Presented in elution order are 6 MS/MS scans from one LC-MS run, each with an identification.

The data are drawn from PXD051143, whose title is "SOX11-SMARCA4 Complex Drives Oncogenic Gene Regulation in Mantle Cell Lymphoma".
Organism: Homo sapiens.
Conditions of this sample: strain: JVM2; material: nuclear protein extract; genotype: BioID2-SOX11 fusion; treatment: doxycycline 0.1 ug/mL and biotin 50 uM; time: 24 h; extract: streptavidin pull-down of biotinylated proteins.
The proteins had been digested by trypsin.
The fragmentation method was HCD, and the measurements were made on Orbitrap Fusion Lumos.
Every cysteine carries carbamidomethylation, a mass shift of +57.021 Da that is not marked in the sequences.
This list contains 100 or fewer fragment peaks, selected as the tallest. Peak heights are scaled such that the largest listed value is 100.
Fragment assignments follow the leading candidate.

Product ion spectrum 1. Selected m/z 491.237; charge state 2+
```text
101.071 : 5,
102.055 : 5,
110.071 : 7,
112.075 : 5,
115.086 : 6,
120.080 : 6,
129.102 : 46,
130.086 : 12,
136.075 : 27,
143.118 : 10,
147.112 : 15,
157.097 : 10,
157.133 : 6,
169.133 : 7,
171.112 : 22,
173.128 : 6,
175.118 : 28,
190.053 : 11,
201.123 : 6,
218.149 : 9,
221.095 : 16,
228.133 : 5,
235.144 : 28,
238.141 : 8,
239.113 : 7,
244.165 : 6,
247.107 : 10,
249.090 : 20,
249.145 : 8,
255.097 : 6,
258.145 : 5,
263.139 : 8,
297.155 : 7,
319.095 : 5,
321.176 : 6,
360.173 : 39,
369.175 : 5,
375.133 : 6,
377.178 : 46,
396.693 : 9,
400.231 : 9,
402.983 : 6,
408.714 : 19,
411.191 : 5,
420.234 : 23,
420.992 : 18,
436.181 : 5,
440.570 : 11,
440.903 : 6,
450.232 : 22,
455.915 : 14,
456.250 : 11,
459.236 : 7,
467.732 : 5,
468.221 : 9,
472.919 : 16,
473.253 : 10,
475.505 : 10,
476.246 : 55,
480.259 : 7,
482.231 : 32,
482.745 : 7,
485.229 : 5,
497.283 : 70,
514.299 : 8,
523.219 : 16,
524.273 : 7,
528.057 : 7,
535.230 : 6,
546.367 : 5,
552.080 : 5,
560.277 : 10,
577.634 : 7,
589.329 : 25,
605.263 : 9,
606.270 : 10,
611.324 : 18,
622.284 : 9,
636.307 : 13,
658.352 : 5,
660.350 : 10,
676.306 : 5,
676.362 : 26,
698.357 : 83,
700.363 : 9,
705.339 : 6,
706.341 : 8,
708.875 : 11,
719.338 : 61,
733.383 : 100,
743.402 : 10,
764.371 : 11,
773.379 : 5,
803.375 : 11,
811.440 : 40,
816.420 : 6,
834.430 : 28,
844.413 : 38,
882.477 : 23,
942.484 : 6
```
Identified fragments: 175.12 [y1]; 377.18 [y3]; 476.25 [y4]; 589.33 [y5]; 676.36 [y6]; 733.38 [y7]; 834.43 [y8]; 249.09 [b2]; 658.35 [y6-H2O]; 816.42 [y8-H2O]; 408.71 [y8-H2O++]; 375.13 [b4-H2O]; 221.10 [a2]; 459.24 [precursor-CH4SO++]; 482.23 [precursor-H2O++]; 258.15 [internal GSL]
Putative IDs:
  M(ox)TGSLVSDR - very strong, 99%
Formula: C38H68N12O16S
Matched intensity: 28%
Neutral mass: 980.459 Da
Likely interfering peptide: VAISNPPQR/2 at m/z 491.28, with 171.11 [b2]; 400.23 [y3]; 497.28 [y4]; 611.32 [y5]; 698.36 [y6]; 811.44 [y7]; 882.48 [y8]

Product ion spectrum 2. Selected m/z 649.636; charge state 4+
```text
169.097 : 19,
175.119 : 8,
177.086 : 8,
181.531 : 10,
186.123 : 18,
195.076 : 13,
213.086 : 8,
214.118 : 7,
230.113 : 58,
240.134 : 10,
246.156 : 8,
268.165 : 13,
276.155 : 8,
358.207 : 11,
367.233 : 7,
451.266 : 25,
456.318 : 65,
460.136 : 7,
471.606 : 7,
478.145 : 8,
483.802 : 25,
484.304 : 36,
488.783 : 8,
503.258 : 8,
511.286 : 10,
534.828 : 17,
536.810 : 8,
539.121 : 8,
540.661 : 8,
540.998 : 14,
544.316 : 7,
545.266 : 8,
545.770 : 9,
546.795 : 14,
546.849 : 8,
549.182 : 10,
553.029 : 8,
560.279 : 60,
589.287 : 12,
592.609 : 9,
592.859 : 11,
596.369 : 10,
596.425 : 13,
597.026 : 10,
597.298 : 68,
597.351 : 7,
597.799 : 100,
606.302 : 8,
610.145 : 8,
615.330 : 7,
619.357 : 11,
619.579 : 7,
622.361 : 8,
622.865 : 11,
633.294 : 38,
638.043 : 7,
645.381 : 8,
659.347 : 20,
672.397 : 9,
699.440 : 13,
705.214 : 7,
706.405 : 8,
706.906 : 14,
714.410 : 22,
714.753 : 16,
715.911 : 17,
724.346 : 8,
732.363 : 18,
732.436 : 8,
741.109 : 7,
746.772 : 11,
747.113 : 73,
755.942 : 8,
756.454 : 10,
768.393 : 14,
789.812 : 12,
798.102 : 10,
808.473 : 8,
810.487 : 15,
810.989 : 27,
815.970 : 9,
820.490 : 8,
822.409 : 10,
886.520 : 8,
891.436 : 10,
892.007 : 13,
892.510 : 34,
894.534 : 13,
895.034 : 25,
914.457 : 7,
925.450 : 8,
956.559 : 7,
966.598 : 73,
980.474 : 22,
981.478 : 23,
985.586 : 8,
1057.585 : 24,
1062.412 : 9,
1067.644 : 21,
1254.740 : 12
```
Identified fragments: 456.32 [y4]; 699.44 [y6]; 966.60 [y9]; 483.80 [y9++]; 1067.64 [y10]; 810.49 [y16++]; 540.66 [y16+++]; 894.53 [y18++]; 746.77 [y22+++]; 230.11 [b2]; 358.21 [b3]; 808.47 [b7]; 488.78 [b9++]; 622.36 [b12++]; 213.09 [b2-NH3]; 706.41 [b14-H2O++]; 755.94 [b15-H2O++]; 645.38 [precursor-NH3++++]; 240.13 [internal APA]; 268.17 [internal PAV]; 367.23 [internal PAVV]; 451.27 [internal QKPP]; 511.29 [internal PAVKD]; 619.36 [internal PPQKPA]; 541.00 [y16+++ iso1]; 622.87 [b12++ iso1]; 810.99 [y16++ iso1]; 895.03 [y18++ iso1]
Putative IDs:
  TQKPPQKPAPAVVSVTPAVKDPLVK - strong, 90%
Formula: C119H203N31O33
Matched intensity: 32%
Neutral mass: 2594.515 Da

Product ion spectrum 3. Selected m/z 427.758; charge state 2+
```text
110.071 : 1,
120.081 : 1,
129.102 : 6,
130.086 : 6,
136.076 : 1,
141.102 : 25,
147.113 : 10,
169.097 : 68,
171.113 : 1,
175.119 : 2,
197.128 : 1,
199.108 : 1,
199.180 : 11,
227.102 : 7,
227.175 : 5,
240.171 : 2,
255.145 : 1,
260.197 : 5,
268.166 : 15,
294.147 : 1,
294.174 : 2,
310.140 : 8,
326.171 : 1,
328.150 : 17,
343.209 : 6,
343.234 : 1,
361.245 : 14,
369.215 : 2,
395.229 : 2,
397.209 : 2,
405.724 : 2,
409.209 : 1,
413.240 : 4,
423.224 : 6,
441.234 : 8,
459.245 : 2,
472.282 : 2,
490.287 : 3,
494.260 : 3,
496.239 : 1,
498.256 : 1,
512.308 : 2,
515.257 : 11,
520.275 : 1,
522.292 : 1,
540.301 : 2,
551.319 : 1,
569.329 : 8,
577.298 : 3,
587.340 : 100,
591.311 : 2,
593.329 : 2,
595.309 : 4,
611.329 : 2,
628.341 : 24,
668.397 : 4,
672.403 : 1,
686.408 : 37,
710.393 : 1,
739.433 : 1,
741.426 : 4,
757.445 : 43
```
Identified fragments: 175.12 [y1]; 343.21 [y3]; 515.26 [y5]; 628.34 [y6]; 741.43 [y7]; 227.18 [b2]; 512.31 [b5]; 255.15 [y2-NH3]; 199.18 [a2]
Putative IDs:
  LLLGDAPR - strong, 90%
Formula: C38H67N11O11
Matched intensity: 13%
Neutral mass: 853.501 Da

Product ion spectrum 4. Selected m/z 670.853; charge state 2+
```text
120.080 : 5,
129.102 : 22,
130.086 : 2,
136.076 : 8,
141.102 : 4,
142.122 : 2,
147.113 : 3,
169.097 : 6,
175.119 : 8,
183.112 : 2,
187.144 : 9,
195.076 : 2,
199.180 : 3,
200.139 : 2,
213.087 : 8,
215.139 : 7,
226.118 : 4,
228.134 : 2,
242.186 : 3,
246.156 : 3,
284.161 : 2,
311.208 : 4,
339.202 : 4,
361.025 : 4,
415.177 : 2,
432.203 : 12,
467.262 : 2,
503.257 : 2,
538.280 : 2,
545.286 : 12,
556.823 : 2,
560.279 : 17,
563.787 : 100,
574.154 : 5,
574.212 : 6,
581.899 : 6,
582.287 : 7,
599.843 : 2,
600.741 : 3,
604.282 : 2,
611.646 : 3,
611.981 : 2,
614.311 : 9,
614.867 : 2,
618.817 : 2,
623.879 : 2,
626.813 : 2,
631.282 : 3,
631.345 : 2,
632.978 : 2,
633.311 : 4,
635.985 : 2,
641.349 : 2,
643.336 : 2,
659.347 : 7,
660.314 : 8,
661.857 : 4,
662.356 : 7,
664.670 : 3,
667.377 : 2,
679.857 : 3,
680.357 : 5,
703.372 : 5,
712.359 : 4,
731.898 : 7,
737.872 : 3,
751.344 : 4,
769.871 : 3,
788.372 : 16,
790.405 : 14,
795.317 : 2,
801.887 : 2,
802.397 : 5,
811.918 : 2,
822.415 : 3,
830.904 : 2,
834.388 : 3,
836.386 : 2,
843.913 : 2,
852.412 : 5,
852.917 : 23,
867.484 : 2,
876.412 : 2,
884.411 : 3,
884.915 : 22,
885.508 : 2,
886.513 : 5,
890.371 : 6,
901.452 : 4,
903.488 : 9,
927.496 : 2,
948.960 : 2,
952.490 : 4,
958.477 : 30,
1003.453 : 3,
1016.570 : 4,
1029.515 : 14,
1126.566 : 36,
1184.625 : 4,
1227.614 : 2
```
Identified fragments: 175.12 [y1]; 432.20 [y3]; 545.29 [y4]; 660.31 [y5]; 788.37 [y6]; 901.45 [y7]; 958.48 [y8]; 1029.52 [y9]; 1126.57 [y10]; 563.79 [y10++]; 1227.61 [y11]; 614.31 [y11++]; 215.14 [b2]; 415.18 [y3-NH3]; 187.14 [a2]; 141.10 [internal PA-CO]; 169.10 [internal PA]; 226.12 [internal PAG]; 339.20 [internal PAGL]; 467.26 [internal PAGLQ]; 582.29 [internal PAGLQD]
Putative IDs:
  ITPAGLQDLPCR - very strong, 99%
Formula: C57H97N17O18S
Matched intensity: 46%
Neutral mass: 1339.691 Da

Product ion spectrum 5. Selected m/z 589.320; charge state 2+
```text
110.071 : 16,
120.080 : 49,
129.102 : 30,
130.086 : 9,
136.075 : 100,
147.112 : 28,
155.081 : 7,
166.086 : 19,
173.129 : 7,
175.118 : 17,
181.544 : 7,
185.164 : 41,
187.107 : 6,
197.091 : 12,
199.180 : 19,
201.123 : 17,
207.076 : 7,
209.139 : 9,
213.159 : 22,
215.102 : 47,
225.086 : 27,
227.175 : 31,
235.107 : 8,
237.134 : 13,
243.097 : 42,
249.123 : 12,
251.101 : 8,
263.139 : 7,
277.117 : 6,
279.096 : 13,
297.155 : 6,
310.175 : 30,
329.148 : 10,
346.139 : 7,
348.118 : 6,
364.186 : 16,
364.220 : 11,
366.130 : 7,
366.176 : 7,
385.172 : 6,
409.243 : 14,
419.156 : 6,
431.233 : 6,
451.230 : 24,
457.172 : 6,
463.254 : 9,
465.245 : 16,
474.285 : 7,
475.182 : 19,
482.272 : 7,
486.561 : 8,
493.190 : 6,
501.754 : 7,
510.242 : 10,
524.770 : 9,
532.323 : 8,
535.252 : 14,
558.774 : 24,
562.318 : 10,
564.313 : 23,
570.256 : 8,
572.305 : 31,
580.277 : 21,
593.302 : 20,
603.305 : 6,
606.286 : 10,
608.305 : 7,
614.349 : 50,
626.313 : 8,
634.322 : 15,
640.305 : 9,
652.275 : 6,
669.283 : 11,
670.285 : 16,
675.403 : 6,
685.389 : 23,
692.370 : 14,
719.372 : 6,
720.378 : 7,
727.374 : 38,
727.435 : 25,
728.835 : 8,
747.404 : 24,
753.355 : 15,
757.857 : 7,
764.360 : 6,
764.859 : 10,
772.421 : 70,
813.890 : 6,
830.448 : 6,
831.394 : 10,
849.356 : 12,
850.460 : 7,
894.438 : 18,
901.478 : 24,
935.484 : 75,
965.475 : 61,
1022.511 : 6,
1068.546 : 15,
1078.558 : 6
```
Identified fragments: 147.11 [y1]; 535.25 [y4]; 634.32 [y5]; 747.40 [y6]; 894.44 [y7]; 965.48 [y8]; 1078.56 [y9]; 213.16 [b2]; 431.23 [b4]; 129.10 [y1-H2O]; 130.09 [y1-NH3]; 901.48 [y8-CH4SO]; 185.16 [a2]
Putative IDs:
  VLAM(ox)LVQEMK - strong, 90%
Formula: C51H92N12O15S2
Matched intensity: 18%
Neutral mass: 1176.625 Da
Likely interfering peptide: HVEVQVFGDHHGNAVYLFER/4 at m/z 589.04, with 175.12 [y1]; 237.13 [b2]; 366.18 [b3]; 451.23 [y3]; 465.25 [b4]; 564.31 [y4]; 593.30 [b5]; 692.37 [b6]; 727.37 [y5]; 1068.55 [y9]

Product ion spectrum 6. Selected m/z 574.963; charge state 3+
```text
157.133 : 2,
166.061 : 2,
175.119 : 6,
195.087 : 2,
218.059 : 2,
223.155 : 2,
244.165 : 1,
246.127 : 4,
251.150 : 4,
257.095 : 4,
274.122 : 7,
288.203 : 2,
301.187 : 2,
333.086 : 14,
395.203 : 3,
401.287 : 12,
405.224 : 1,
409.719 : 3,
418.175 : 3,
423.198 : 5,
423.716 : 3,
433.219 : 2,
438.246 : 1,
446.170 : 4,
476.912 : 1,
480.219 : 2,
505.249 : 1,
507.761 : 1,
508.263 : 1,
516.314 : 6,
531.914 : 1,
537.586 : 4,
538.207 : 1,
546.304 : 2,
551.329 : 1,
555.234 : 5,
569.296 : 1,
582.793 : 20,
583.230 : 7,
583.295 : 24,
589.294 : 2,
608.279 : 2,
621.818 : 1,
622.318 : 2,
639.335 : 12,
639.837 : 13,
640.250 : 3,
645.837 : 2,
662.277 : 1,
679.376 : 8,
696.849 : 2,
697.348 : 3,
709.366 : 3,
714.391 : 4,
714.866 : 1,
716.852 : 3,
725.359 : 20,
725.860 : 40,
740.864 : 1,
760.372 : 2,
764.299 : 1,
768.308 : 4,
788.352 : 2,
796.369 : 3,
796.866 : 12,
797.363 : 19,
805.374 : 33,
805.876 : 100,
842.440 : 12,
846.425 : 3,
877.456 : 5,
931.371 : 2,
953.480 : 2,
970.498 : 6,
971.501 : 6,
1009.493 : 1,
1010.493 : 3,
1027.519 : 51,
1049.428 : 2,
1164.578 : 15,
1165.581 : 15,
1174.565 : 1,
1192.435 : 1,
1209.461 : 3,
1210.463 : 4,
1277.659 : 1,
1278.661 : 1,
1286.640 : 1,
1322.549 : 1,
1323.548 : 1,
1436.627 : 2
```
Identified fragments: 244.17 [y2]; 301.19 [y3]; 438.25 [y4]; 551.33 [y5]; 714.39 [y6]; 877.46 [y7]; 507.76 [y8++]; 589.29 [y9++]; 645.84 [y10++]; 433.22 [b4]; 546.30 [b5]; 709.37 [b6]; 846.43 [b7]; 423.72 [b7++]; 1009.49 [b8]; 505.25 [b8++]; 405.22 [a4]; 508.26 [y8++ iso1]
Putative IDs:
  (pyro)-QLAHIYHYYIHGPK - strong, 90%
Formula: C84H115N21O19
Matched intensity: 6%
Neutral mass: 1721.867 Da
Likely interfering peptide: ICGDIHGQYYDLLR/3 at m/z 574.95, with 175.12 [y1]; 274.12 [b2]; 288.20 [y2]; 401.29 [y3]; 446.17 [b4]; 516.31 [y4]; 679.38 [y5]; 842.44 [y6]; 970.50 [y7]; 1027.52 [y8]; 1164.58 [y9]; 1277.66 [y10]; 1322.55 [b11]